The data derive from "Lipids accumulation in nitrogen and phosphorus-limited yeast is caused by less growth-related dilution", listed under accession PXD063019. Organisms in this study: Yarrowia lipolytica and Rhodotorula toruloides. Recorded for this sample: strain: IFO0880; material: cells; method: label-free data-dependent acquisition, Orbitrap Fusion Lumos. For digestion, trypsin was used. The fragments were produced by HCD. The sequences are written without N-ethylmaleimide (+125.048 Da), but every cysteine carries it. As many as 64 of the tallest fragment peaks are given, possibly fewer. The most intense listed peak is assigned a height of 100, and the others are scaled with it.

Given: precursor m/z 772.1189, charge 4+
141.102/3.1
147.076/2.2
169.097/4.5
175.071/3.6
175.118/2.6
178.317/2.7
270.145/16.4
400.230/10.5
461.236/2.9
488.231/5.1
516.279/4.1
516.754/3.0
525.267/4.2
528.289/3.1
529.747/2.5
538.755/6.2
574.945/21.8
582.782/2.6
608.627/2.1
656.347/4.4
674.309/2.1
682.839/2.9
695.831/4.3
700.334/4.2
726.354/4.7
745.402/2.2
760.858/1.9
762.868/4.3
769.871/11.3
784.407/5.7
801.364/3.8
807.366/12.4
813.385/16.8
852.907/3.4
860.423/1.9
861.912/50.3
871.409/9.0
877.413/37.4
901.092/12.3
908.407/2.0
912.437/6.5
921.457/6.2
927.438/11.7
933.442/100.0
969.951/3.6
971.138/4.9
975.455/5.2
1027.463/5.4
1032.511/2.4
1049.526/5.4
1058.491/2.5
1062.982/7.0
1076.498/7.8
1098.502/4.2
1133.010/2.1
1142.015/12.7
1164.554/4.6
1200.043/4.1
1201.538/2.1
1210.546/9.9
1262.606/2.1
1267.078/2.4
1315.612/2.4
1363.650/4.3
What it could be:
#1 SSLPAPLHSAADDTPSSSSLDQHQQQPQR [very strong]
PTMs: none
Error: -1.0 ppm
Cleavages seen: 25 of 28
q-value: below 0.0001
Species: Rhodotorula toruloides
Order taken from the database: S19-L20, P27-Q28
Matched peaks: internal PA-CO = 141.102, a2 = 147.076, internal PA = 169.097, b2 = 175.071, y1 = 175.118, b3-H2O = 270.145, y3 = 400.230, y7++ = 461.236, y8-NH3++ = 516.754, y8++ = 525.267, y4 = 528.289, y15+++ = 574.945, y9++ = 582.782, y16+++ = 608.627, y5 = 656.347, y11++ = 682.839, y26++++ = 700.334, y12++ = 726.354, y13-H2O++ = 760.858, y13++ = 769.871, y6 = 784.407, y22+++ = 807.366, y14++ = 813.385, y15-H2O++ = 852.907, y15++ = 861.912, y24+++ = 877.413, y25+++ = 901.092, y16++ = 912.437, y26+++ = 933.442, y17++ = 969.951, y18++ = 1027.463, y8 = 1049.526, y19++ = 1062.982, y20++ = 1098.502, y21-H2O++ = 1133.010, y21++ = 1142.015, y9 = 1164.554, y22-H2O++ = 1201.538, y22++ = 1210.546, b13 = 1262.606, y23++ = 1267.078, y24++ = 1315.612, b14 = 1363.650